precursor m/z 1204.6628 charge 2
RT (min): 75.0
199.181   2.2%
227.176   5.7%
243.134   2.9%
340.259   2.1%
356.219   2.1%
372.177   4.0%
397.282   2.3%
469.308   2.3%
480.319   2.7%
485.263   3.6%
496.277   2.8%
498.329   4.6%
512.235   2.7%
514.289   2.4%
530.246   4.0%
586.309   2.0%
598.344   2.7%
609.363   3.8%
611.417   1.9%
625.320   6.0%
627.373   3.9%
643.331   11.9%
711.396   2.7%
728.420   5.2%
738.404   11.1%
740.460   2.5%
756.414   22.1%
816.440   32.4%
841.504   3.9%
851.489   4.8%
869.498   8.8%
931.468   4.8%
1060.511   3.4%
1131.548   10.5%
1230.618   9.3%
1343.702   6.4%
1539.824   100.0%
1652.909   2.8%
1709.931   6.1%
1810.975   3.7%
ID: LLIEETGIPVIVAEDPLTC(cam)VAR
Assignment confidence: secure, 99%
Lower-ranked matches: nothing close
Explained intensity: 84% | Bonds covered: 13 of 21 | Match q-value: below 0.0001 | Source protein: Cell shape-determining protein MreB (mreB, A0A6L9JXA7) | Location: 306-327 | Observed mass: 2407.311 Da
Matched peaks: y14 (1539.824); y7 (816.440); b7 (756.414); b7-H2O (738.404); y10 (1131.548); y11 (1230.618); b8 (869.498); y12 (1343.702); y16 (1709.931); b2 (227.176); a7 (728.420); b8-H2O (851.489); y8 (931.468); internal IEE (372.177); a8 (841.504); internal PVIVAE (609.363); y17 (1810.975); internal LIEE (485.263); y9 (1060.511); internal IE (243.134); y15 (1652.909); b5 (598.344); internal PVIVA (480.319); b4 (469.308); a2 (199.181); internal LIE (356.219); b3 (340.259)

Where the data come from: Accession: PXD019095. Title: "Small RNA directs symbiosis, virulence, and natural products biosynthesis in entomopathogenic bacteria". Biological source: Photorhabdus laumondii. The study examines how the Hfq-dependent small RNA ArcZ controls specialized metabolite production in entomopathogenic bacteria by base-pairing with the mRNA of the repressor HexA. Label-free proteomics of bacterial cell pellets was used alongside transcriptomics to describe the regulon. Peptides were produced with trypsin as the protease. Instrument used: Q Exactive.